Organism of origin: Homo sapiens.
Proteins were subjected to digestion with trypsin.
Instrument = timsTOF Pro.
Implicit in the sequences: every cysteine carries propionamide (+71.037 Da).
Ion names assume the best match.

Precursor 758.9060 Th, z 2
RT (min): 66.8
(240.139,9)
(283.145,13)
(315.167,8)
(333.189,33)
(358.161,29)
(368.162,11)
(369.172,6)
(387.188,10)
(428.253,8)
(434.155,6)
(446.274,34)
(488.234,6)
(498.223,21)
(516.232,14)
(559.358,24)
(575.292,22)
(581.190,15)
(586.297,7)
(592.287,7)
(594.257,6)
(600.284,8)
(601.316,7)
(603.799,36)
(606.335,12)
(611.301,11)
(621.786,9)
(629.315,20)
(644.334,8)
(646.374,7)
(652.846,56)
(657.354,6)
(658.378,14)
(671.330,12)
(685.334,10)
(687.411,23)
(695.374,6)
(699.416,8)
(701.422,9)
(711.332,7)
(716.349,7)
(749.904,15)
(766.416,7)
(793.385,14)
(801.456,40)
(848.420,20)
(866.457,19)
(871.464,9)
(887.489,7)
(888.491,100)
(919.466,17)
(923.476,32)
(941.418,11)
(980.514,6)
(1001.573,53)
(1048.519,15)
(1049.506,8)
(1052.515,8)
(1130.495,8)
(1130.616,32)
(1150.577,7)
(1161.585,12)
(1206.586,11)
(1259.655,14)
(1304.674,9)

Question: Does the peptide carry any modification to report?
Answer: No, there is none to report.

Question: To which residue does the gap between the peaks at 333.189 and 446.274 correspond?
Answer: The gap is 113.085, which matches leucine or isoleucine (L/I), residue mass 113.084.

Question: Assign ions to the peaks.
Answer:
ion	m/z
b(3)-18	240.139
internal LSN	315.167
y(3)	333.189
internal VEE	358.161
b(4)-18	369.172
b(4)	387.188
y(4)	446.274
a(5)	488.234
b(5)-18	498.223
b(5)	516.232
y(5)	559.358
a(6)	601.316
b(6)-18	611.301
b(6)	629.315
y(6)	687.411
b(7)	716.349
precursor-18^2+	749.904
y(7)	801.456
y(8)-17	871.464
y(8)	888.491
b(9)-17	941.418
y(9)	1001.573
y(10)	1130.616
y(11)	1259.655

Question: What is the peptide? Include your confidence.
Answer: GTVEELSNQILSAR - very high, 99%